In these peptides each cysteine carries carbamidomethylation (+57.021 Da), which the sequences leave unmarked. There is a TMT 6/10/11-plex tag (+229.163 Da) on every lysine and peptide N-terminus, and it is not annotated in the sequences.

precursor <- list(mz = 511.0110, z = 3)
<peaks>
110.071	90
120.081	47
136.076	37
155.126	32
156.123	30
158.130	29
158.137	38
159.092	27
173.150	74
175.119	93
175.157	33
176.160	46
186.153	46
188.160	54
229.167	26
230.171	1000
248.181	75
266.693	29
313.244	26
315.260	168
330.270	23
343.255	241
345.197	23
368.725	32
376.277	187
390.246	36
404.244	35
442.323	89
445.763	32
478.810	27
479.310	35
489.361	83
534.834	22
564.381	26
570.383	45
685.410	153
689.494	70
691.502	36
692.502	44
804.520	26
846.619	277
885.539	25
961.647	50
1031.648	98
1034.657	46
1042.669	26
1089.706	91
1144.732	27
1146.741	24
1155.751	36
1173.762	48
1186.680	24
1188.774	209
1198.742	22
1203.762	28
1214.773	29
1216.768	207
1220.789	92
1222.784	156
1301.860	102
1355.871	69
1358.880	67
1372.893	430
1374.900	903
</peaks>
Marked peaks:
y1	376.277
y2	489.361
y3	846.619
y4	961.647
y5	1089.706
y6	1188.774
b1	343.255
b2	442.323
b3	570.383
b4	685.410
b5	1042.669
b6	1155.751
a1	315.260
whole tag	230.171
Rank 1: IVQDKLK
Probability correct: 99%
PTMs: only the fixed ones
Elemental formula: C62[13C]12H130N13[15N]3O17
Precursor mass error: -0.1 ppm
Explained intensity: 42%
Cleavages seen: 6 of 6
Taxon: Homo sapiens
Stretches of unproven order: none

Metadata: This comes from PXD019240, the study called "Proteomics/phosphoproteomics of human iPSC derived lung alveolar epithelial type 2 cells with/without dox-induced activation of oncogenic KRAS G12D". Sample source (organism): Homo sapiens. The proteins had been digested by trypsin. Spectrometer: Q Exactive HF-X. Processing: isotope clusters collapsed and converted to charge 1; other peaks left as measured.